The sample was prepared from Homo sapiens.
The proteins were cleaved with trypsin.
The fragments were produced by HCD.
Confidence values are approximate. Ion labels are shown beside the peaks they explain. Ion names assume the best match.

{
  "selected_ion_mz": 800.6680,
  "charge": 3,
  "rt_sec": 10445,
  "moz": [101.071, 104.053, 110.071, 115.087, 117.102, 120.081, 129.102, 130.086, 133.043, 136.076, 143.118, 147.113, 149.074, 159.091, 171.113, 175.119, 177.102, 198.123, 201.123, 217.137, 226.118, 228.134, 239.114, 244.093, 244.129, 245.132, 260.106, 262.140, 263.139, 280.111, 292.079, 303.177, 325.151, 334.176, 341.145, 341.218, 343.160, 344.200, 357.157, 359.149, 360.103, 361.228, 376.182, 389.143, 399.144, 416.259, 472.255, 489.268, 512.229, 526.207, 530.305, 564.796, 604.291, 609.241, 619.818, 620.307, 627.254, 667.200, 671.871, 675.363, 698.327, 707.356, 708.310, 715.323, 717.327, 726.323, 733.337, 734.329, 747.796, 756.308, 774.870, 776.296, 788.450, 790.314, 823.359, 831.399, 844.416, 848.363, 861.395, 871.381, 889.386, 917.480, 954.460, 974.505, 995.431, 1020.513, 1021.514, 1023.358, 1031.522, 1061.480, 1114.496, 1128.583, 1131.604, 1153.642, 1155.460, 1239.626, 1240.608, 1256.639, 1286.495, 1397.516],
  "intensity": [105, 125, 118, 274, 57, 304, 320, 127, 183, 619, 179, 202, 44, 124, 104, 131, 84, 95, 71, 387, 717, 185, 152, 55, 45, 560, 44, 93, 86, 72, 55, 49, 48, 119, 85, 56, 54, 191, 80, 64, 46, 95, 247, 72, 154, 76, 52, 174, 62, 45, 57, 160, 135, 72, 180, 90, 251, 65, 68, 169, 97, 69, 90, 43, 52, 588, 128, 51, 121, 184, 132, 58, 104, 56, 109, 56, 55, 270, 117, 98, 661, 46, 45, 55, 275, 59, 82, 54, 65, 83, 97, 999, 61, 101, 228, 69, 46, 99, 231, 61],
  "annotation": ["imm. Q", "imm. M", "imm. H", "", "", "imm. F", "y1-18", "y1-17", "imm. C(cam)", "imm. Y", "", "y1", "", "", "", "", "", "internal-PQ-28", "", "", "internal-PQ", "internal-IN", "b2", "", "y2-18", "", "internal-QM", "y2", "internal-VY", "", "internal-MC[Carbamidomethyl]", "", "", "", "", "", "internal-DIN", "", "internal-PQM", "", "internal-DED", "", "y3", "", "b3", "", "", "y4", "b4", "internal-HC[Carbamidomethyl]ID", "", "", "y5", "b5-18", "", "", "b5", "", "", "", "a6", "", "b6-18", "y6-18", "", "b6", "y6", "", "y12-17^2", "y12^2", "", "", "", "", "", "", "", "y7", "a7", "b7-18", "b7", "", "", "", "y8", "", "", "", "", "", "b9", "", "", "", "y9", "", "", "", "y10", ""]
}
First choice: THC[Carbamidomethyl]IDVYPQMC[Carbamidomethyl]FDEDINDK
Confidence: high
Modified residues: carbamidomethylation on C3 and carbamidomethylation on C11 | Molecular formula: C101H150N26O36S3 | Matched intensity: 56% | From protein: Septin-12 (SEPTIN12, Q8IYM1) | Residues: 217-235 | Species: Homo sapiens | Order not shown by the fragments: T1-H2, P8-Q9